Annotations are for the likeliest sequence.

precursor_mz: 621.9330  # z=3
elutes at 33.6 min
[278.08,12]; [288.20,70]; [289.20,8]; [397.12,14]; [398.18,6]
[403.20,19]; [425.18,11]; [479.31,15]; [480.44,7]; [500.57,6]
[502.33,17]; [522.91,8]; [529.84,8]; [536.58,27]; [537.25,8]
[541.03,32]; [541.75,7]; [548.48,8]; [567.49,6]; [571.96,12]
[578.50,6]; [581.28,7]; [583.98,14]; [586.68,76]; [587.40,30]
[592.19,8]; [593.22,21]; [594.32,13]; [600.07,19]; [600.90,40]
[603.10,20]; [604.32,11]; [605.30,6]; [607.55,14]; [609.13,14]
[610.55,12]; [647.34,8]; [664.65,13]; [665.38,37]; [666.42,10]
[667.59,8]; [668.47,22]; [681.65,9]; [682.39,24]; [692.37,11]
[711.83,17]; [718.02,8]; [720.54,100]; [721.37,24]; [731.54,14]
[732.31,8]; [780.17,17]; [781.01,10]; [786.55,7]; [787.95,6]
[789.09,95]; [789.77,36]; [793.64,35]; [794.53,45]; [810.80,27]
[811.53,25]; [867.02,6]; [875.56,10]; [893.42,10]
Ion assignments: nothing assigned
Suggested sequence: unidentified

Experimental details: Sample: Mycobacterium tuberculosis variant bovis BCG. Conditions of this sample: strain: BCG; material: membrane vesicles; extract: SDS-PAGE in-gel tryptic digest. Digested with trypsin. The instrument used was LTQ Orbitrap Velos Pro. Low-resolution MS/MS; allow 0.5 m/z on fragment masses.